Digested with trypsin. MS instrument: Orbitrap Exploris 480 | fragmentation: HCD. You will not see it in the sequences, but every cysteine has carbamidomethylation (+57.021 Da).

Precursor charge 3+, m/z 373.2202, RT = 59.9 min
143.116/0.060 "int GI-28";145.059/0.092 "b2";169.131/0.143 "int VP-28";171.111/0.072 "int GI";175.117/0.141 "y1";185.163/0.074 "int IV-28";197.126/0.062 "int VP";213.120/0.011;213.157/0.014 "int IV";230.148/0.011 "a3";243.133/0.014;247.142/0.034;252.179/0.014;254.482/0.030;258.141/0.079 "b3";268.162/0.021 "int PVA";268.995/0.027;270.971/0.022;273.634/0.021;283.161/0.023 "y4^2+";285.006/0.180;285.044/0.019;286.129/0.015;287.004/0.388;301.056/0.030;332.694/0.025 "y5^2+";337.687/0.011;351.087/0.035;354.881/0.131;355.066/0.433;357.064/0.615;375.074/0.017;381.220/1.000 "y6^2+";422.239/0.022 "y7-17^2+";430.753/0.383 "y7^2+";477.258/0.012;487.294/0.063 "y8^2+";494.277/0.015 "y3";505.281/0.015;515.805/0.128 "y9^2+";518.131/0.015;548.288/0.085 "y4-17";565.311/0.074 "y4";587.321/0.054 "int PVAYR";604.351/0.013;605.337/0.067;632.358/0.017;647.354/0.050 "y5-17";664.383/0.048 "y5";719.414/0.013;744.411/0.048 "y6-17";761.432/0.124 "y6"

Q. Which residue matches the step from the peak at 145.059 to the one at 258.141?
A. The distance between the peaks is 113.082, which fits the residue mass of leucine or isoleucine (L/I), 113.084.

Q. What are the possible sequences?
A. SGIVPVAYRR (0.99)

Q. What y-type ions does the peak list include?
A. y1, y3, y4, y5, y6, y7, y8 and y9.

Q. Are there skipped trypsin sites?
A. Cleavage did not occur after R9; the total is 1.